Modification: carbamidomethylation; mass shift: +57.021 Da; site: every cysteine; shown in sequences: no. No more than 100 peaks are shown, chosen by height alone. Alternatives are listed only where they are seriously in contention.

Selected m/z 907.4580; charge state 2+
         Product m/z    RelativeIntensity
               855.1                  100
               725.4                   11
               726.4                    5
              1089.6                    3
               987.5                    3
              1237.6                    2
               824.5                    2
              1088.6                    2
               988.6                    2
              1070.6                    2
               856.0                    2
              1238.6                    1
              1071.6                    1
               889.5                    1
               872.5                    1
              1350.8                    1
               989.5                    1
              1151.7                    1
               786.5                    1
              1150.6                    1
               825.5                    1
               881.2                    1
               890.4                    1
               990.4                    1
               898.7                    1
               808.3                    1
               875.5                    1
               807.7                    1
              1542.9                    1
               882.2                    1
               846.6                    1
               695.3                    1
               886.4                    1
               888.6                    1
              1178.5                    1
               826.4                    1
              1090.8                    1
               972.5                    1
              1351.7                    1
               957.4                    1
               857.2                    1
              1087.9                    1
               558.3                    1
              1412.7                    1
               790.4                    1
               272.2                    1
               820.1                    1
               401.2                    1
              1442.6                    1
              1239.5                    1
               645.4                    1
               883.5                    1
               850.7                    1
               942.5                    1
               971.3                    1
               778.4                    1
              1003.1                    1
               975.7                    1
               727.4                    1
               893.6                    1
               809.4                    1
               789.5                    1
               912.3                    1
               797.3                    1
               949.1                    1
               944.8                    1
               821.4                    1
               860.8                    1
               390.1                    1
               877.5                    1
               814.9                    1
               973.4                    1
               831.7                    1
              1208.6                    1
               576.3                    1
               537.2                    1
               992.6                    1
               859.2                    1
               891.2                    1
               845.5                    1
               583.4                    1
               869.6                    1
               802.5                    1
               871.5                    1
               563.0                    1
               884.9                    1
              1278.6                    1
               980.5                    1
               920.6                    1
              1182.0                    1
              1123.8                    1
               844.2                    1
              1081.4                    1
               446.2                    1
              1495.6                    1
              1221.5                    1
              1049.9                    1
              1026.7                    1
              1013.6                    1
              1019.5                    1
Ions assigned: 725.4 is y6; 824.5 is y7 +V; 987.5 is y8 +Y; 1237.6 is y10 +SY; 1088.6 is b9; 726.4 is y6 iso1; 825.5 is y7 iso1; 988.6 is y8 iso1; 1238.6 is y10 iso1
Top candidate: EYGLLSYYVPQVEPR isolated at M+1
P(correct): 85%
Molecular formula: C85H125N19O25
Protein's organism: Rattus norvegicus
Residues the ladder does not order: E1-L5, S6-Y7, P10-R15

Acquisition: Origin (species): Rattus norvegicus. Sample details: strain: A10 (ATCC CRL-1476); material: aortic vascular smooth muscle cells; medium: high glucose DMEM with 10% fetal bovine serum; treatment: anti-beta-catenin antibody pull-down; extract: immunoprecipitate eluate. Digestion: trypsin. The instrument in this experiment was LTQ Orbitrap Elite; ions were fragmented by CID. MS2 resolution: low (0.5 m/z tolerance).